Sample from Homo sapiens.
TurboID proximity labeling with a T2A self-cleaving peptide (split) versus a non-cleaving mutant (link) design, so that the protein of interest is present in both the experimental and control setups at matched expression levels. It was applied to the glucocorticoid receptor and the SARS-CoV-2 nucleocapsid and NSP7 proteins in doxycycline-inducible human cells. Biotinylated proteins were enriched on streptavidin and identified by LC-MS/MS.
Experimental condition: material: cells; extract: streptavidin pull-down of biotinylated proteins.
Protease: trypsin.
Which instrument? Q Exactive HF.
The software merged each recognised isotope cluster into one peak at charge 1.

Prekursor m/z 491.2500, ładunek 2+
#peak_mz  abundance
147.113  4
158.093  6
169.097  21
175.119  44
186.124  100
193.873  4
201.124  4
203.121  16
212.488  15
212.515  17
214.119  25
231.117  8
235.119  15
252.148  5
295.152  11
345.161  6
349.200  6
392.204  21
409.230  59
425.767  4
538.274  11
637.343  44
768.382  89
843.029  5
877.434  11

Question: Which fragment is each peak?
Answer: y1-NH3+ at 158.09 | y1+ at 175.12 | a2+ at 186.12 | internal VM-CO at 203.12 | b2+ at 214.12 | internal VM at 231.12 | internal PH at 235.12 | y2-NH3+ at 295.15 | b3+ at 345.16 | y3-NH3+ at 392.20 | y3+ at 409.23 | y4+ at 538.27 | y5+ at 637.34 | y6+ at 768.38

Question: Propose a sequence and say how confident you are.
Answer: NVMVEPHR
P(correct): 99%
Alternative assignments: none found

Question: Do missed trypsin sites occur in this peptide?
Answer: Zero missed sites.